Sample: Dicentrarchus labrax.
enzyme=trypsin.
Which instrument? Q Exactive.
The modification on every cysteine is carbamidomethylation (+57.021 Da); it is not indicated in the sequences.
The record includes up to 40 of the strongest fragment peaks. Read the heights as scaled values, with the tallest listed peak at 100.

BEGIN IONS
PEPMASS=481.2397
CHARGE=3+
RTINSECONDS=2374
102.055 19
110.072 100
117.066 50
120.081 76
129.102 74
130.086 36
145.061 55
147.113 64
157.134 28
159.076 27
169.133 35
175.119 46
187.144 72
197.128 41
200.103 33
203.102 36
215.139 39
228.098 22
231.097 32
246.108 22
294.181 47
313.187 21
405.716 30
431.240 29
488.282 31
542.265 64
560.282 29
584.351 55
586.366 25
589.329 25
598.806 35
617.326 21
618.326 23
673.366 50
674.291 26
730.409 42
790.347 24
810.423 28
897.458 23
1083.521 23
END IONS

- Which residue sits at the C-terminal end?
  It is lysine (K).

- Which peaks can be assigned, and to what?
  102.055 (imm E), 110.072 (imm H), 117.066 (a2), 120.081 (imm F), 129.102 (y1-H2O), 130.086 (y1-NH3), 145.061 (b2), 147.113 (y1), 159.076 (internal GT), 187.144 (internal TL-CO), 197.128 (internal TL-H2O), 215.139 (internal TL), 228.098 (b3-H2O), 246.108 (b3), 294.181 (y2), 405.716 (y6++), 431.240 (y3), 542.265 (y9++), 560.282 (y4), 598.806 (y10++), 673.366 (y5), 810.423 (y6), 897.458 (y7), 1083.521 (y9)

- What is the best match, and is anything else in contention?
  SGTLDASHLEHFK, 99%

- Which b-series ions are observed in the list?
  b2 and b3.

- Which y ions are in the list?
  y1, y2, y3, y4, y5, y6, y7, y9 and y10.

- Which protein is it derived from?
  Apolipoprotein M (A0A8P4KDX2), residues 140 to 152.

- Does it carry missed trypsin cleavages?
  No, none.